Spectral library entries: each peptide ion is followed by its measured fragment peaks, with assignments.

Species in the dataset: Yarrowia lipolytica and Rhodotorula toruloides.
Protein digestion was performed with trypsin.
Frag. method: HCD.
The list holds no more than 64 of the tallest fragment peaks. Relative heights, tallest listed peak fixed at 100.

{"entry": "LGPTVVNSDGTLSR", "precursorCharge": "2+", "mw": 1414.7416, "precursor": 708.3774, "ions": [[141.101, 5], [169.096, 6], [171.112, 4, "b2"], [175.118, 5, "y1"], [178.313, 5], [181.096, 6, "int. PT-H2O"], [186.086, 6], [199.107, 7, "int. PT"], [238.117, 10, "int. GPT-H2O"], [256.128, 7, "int. GPT"], [280.164, 4, "int. PTV-H2O"], [298.174, 4, "int. PTV"], [327.201, 3], [337.186, 6], [342.176, 3], [351.202, 13, "b4-H2O"], [375.223, 4], [397.244, 3, "int. PTVV"], [405.248, 4], [422.275, 4], [423.259, 3], [440.286, 7, "a5"], [445.251, 4], [450.271, 23, "b5-H2O"], [468.281, 9, "b5"], [533.303, 12, "y5"], [549.338, 4, "b6-H2O"], [558.340, 3], [567.349, 5, "b6"], [614.317, 8, "y12-H2O^2"], [614.811, 4, "y12-NH3^2"], [623.325, 64, "y12^2"], [642.828, 3, "y13-H2O^2"], [648.332, 7, "y6"], [651.836, 16, "y13^2"], [661.324, 4], [690.359, 4], [698.879, 9], [699.372, 16, "p-H2O^2"], [735.362, 17, "y7"], [790.368, 9], [800.477, 3], [801.483, 5], [849.406, 59, "y8"], [871.517, 5], [872.526, 5], [873.520, 7], [889.435, 8], [931.443, 3, "y9-NH3"], [943.556, 6], [948.475, 100, "y9"], [960.475, 17], [1029.585, 6], [1030.588, 7], [1031.594, 11], [1047.544, 29, "y10"], [1130.576, 7, "y11-H2O"], [1148.594, 14, "y11"], [1158.591, 5], [1159.647, 4], [1245.665, 6], [1246.684, 10], [1302.668, 3, "y13"], [1317.714, 7]]}
Conf.: very strong, 99%